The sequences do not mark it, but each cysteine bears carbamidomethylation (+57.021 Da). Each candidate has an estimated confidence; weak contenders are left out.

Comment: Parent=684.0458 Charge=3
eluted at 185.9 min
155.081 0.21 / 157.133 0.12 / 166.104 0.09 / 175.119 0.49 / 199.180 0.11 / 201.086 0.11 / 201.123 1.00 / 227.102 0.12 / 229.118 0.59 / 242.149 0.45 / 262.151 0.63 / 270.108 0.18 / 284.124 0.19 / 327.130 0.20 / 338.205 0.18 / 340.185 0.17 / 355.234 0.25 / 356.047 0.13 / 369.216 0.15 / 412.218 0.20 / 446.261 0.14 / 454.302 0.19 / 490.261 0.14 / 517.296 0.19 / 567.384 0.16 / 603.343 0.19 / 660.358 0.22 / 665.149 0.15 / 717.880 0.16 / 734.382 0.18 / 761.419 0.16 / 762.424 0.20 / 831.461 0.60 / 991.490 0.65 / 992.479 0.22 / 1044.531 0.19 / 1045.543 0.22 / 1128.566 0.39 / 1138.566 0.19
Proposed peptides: {"QILVLPGDGIGPEIMAEAVK": "90%"}
Chemical formula: C92H156N22O28S; Measured neutral mass: 2049.116 Da
Fragment assignments:
y4: 446.261
y5: 517.296
y7: 761.419
y10: 1044.531
b2: 242.149
b3: 355.234
b4: 454.302
b5: 567.384
b3-NH3: 338.205
y10 isotope: 1045.543

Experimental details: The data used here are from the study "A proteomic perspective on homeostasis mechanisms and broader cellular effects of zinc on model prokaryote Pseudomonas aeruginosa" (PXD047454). The sample material stems from Pseudomonas aeruginosa PAO1. The sample: material: cells; medium: M9 minimal medium; time: 16 h (mid-log phase). Digested with trypsin. The peptides were measured on Q Exactive.